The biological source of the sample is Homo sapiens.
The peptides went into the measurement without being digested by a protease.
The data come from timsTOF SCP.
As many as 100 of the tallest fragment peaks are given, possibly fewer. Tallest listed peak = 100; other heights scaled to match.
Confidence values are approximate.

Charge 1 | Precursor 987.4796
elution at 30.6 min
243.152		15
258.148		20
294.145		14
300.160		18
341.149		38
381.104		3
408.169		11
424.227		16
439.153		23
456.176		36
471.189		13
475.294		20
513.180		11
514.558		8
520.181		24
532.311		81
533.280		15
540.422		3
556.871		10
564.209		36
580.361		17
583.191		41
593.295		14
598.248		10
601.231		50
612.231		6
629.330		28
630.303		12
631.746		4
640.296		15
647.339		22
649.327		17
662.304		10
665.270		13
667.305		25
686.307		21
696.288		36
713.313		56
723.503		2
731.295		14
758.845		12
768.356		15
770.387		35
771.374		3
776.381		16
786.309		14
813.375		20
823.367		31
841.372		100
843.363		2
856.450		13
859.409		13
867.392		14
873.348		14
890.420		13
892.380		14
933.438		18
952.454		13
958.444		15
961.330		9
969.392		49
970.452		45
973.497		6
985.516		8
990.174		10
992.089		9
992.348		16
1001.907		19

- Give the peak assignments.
  b8	841.372
y5	532.311
b7	713.313
precursor-NH3	970.452
b3	341.149
b7-NH3	696.288
b4	456.176
b8-H2O	823.367
y6-H2O	629.330
b4-NH3	439.153
y6	647.339
y4	475.294
internal GSL	258.148
a8	813.375
y7	776.381
y8	890.420
y6-NH3	630.303

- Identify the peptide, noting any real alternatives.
  PNEDGSLQK
Certainty: high, 99%
Also possible: none close